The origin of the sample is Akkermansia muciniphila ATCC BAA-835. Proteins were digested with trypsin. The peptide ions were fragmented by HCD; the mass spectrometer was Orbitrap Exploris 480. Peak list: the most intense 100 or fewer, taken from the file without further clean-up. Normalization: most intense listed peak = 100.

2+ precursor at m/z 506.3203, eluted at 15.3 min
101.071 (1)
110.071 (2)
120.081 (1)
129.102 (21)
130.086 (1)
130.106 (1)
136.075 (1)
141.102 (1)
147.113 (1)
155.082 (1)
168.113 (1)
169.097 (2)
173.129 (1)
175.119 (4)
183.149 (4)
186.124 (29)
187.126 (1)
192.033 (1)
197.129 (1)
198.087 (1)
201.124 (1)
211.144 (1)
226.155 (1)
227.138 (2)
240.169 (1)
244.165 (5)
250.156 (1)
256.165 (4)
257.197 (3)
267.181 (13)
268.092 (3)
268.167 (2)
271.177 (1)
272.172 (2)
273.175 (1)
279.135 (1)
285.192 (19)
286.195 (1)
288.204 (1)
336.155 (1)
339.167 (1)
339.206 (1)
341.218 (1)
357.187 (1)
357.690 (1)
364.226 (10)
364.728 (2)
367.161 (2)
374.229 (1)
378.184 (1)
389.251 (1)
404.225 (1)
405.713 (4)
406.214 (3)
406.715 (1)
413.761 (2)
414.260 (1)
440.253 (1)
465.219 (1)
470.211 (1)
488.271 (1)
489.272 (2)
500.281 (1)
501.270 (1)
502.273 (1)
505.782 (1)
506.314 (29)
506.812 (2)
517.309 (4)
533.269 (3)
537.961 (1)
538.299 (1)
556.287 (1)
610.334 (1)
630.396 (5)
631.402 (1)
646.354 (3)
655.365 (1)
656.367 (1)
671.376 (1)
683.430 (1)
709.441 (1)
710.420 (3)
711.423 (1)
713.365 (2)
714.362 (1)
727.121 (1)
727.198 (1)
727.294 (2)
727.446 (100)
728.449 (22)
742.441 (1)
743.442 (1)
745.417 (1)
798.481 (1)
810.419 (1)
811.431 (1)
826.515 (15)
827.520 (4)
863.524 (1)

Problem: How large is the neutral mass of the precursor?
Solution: 1010.626 Da = 2 × (m/z − 1.00728).

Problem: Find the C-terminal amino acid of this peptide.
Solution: The residue is arginine (R).

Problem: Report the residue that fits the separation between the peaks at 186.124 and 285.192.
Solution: The two peaks differ by 99.068; this matches valine (V), residue mass 99.068.

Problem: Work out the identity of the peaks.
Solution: y1 +R = 175.119; y2 +L = 288.204; y3 +T = 389.251; y4 +Q = 517.309; y5 +L = 630.396; y6 +P = 727.446; y6++ = 364.226; y7 +V = 826.515; y7++ = 413.761; b2 +GK = 186.124; b3 +V = 285.192; y2-NH3 = 271.177; y4-NH3 = 500.281; y4-H2O++ = 250.156; y6-H2O = 709.441; y6-NH3 = 710.420; b2-H2O = 168.113; b2-NH3 = 169.097; b3-H2O = 267.181; b3-NH3 = 268.167; a3 = 257.197; internal PL-CO = 183.149; internal VP = 197.129; internal PL = 211.144; internal PLQT = 440.253; immonium Q = 101.071; b2 13C = 187.126; b3 13C = 286.195; y6++ 13C = 364.728; y7++ 13C = 414.260; y5 13C = 631.402; y6-NH3 13C = 711.423; y6 13C = 728.449; y7 13C = 827.520

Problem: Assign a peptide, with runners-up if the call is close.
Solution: GKVPLQTLR
Match probability: 99%

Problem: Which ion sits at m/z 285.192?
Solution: The ion observed at m/z 285.192 is b3. It represents the first 3 residues (GKV), charge 1+.

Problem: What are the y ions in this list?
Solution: y1, y2, y3, y4, y5, y6 and y7.

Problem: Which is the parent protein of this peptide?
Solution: Small ribosomal subunit protein uS3 (rpsC, B2UMT3), residues 173 to 181.